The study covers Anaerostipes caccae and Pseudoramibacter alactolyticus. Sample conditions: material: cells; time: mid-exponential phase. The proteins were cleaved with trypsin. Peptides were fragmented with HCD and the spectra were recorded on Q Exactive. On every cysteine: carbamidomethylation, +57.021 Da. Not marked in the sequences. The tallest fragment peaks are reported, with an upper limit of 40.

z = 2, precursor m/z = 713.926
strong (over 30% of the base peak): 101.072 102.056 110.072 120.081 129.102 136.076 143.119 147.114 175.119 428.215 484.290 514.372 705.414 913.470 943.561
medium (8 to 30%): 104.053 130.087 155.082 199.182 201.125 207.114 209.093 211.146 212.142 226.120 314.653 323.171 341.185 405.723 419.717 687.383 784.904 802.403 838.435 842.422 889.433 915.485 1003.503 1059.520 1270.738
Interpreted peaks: 175.119: y1, 705.414: parent-NH3++, 913.470: b8, 514.372: y4, 943.561: y8, 484.290: b4, 101.072: immonium Q, 1270.738: y11
Ranking: {"RLVDVSQDLIIR": "highly likely"}
Modified residues: none
Calculated mass: 1425.8304 Da
Explained intensity: 29%
Source protein: DNA-directed RNA polymerase subunit beta' (rpoC, B0MHE6)
Taxon: Anaerostipes caccae
Neutral mass: 1425.837 Da